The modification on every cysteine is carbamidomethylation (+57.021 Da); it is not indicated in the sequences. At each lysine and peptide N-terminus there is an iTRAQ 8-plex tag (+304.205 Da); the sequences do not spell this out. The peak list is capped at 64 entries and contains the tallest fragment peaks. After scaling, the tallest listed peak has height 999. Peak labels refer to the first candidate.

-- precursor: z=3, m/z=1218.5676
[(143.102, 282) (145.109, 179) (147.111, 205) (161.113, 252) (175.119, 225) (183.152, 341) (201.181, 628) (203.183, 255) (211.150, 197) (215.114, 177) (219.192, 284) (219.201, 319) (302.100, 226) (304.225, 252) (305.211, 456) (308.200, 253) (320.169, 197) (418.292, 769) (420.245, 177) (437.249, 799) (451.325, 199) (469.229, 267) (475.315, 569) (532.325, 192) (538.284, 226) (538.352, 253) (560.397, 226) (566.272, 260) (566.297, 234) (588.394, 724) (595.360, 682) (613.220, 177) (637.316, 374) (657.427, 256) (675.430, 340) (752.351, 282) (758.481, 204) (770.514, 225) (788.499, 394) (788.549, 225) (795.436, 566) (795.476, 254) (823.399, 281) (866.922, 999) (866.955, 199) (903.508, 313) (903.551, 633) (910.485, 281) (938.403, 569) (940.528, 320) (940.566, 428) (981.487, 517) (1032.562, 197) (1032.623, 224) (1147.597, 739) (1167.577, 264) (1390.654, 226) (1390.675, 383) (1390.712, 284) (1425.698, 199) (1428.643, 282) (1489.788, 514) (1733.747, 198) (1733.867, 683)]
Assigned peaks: 451.325 -> y1, 538.352 -> y2, 595.360 -> y3, 795.436 -> y5, 910.485 -> y6, 1167.577 -> y9, 866.922 -> y14++, 418.292 -> b1, 475.315 -> b2, 588.394 -> b3, 675.430 -> b4, 788.499 -> b5, 903.551 -> b6, 1032.562 -> b7, 1147.597 -> b8, 1390.712 -> b11, 1489.788 -> b12, 657.427 -> b4-H2O, 770.514 -> b5-H2O, 560.397 -> a3, 469.229 -> internal PLEE, 637.316 -> internal PPLEEA, 305.211 -> cleaved tag
Ranked matches:
#1 LGLSIDEDAGDVDADMPPLEEADADAEGSK | 0.99
Mods: only the fixed ones
Molecular formula: C139[13C]14H245N37[15N]2O61S
Calculated monoisotopic mass: 3652.7399 Da
Precursor error: -16.1 ppm
Cleavages seen: 17 of 29
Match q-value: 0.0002
Protein match: Histidine kinase/HSP90-like ATPase domain-containing protein (Ahy_A01g004548, A0A445EWE1)
Residues: 282-311
Neutral mass: 3652.681 Da
Order taken from the database: A9-D11, D13-M16, P17-E21, A22-A24, A26-E27

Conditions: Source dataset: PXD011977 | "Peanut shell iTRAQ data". Derived from Arachis hypogaea. The protease here was trypsin. The data come from TripleTOF 5600.